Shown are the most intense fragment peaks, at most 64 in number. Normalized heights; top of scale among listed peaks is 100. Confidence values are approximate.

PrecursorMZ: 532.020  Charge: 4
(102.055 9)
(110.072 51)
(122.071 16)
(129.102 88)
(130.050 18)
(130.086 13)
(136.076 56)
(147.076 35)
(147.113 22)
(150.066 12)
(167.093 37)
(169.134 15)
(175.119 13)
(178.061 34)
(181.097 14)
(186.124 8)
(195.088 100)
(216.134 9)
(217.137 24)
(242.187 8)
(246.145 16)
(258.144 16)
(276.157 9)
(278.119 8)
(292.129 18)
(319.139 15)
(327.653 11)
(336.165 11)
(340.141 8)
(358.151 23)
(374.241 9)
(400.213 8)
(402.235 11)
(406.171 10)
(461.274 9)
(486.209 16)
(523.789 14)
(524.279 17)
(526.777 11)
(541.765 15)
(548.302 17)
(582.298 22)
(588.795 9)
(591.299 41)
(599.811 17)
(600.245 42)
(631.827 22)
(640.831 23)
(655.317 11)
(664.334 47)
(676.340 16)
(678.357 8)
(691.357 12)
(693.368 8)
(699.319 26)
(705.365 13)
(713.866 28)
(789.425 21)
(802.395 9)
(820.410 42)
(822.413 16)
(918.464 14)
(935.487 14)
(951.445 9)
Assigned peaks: y1 +Q at 147.076, y2 +V at 246.145, y3 +K at 374.241, y4 +S at 461.274, y5 +S at 548.302, y10(2+) at 599.811, y10(3+) at 400.213, y11(2+) +E at 664.334, y12(2+) +V at 713.866, b2 +GH at 195.088, b3 +Y at 358.151, b4 +Q at 486.209, b5 +N at 600.245, b6 +V at 699.319, y1-NH3 at 130.050, y9-NH3(2+) at 541.765, y10-NH3(2+) at 591.299, b3-H2O at 340.141, a2 at 167.093, internal SK at 216.134, internal YQ at 292.129, internal SSKV at 402.235, internal YQN at 406.171, E immonium at 102.055, H immonium at 110.072, Y immonium at 136.076
Peptide candidates:
1. GHYQNVVEVREEHSSKVQ (prob. 0.90)
Modifications: none
Formula: C90H141N29O31
Explained intensity: 51%
Bond coverage: 12 of 17
Protein's organism: Homo sapiens
Neutral mass: 2124.051 Da
Order taken from the database: G1-H2, V9-H13

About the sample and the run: organism=Homo sapiens. Acquired with HCD fragmentation.